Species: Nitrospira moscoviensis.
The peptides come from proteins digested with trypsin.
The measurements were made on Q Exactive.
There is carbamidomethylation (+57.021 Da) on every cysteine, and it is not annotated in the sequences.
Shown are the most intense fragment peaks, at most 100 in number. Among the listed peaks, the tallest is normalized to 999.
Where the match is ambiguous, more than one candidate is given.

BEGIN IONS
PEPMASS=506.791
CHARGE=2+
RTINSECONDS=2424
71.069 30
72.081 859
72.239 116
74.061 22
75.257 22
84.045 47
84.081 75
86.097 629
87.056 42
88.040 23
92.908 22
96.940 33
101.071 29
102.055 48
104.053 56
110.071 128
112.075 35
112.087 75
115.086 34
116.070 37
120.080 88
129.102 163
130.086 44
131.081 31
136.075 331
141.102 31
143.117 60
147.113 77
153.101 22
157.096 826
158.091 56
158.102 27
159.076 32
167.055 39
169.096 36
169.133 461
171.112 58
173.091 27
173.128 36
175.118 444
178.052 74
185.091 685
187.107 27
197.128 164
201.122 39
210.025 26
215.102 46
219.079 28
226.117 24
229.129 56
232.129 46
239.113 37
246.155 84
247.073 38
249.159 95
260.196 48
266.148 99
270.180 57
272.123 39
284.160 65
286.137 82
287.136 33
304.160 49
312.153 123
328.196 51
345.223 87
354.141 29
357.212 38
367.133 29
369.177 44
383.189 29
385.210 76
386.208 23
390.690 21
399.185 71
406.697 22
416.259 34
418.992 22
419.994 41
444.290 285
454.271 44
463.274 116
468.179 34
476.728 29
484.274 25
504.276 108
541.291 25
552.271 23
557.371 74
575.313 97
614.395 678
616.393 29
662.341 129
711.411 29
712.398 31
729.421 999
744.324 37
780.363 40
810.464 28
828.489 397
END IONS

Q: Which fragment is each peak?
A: 175.12 = y1 +R | 246.16 = y2 +A | 345.22 = y3 +V | 444.29 = y4 +V | 557.37 = y5 +I | 614.40 = y6 +G | 729.42 = y7 +D | 828.49 = y8 +V | 463.27 = y9^2 +P | 185.09 = b2 +SP | 284.16 = b3 +V | 399.19 = b4 +D | 158.09 = y1-NH3 | 229.13 = y2-NH3 | 328.20 = y3-NH3 | 711.41 = y7-H2O | 712.40 = y7-NH3 | 454.27 = y9-H2O^2 | 266.15 = b3-H2O | 157.10 = a2 | 143.12 = internal GI-CO | 169.13 = internal PV-CO | 171.11 = internal GI | 187.11 = internal VD-CO | 197.13 = internal PV | 215.10 = internal VD | 270.18 = internal GIV | 272.12 = internal VDG | 286.14 = internal DGI | 312.15 = internal PVD | 369.18 = internal PVDG | 72.08 = imm(V) | 86.10 = imm(L/I) | 88.04 = imm(D) | 112.09 = imm(R-NH3)

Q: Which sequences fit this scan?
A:
1) SPVDGIVVAR 99%
Further peaks fit a co-eluting peptide: YLTHDNISASLER (3+, m/z 506.92): 304.16 = y2 | 504.28 = y4 | 575.31 = y5 | 662.34 = y6 | 744.32 = b6